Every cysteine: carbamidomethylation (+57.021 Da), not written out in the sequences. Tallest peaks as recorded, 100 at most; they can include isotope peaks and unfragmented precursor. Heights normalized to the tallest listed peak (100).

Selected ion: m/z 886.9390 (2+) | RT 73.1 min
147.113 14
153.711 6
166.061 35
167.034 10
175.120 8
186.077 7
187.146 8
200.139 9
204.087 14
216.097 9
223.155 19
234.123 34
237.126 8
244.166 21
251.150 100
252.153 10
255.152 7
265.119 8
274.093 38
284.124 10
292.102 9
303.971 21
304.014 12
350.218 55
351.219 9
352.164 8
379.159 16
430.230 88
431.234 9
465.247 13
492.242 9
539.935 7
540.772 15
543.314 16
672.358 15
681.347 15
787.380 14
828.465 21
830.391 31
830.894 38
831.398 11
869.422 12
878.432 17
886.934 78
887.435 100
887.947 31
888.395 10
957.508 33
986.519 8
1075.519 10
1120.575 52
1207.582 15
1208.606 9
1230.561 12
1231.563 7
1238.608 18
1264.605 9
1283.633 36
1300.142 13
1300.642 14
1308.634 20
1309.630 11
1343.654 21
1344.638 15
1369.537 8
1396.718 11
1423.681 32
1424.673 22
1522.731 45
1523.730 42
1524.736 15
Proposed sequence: IHVDTSSFVDELPGEK
How sure: confident, 99%
Modifications: none
Molecular formula: C78H121N19O28
Precursor mass error: +0.3 ppm
Cleavages seen: 10 of 15
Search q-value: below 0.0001
Organism: Bos taurus
Measured neutral mass: 1771.863 Da
Residues whose order the peaks leave open: S6-V9, P13-E15
Peak labels:
251.15	b2
887.44	parent²⁺ iso1
430.23	y4
886.93	parent²⁺
350.22	b3
1522.73	y14
1523.73	y14 iso1
830.89	y15²⁺ iso1
830.39	y15²⁺
1343.65	b12
1308.63	y12
223.16	a2
878.43	parent-NH3²⁺
543.31	y5
672.36	y6
1524.74	y14 iso2
1207.58	y11
147.11	y1
787.38	y7
465.25	b4
1230.56	b11
869.42	b8-H2O
831.40	y15²⁺ iso2
1309.63	y12 iso1
252.15	b2 iso1
284.12	int PGE
431.23	y4 iso1
351.22	b3 iso1
352.16	int HVD
1231.56	b11 iso1

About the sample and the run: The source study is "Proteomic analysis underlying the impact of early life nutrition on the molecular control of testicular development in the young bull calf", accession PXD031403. The origin of the sample is Bos taurus. Digestion protease: trypsin. Instrument: Q Exactive (fragmentation by HCD).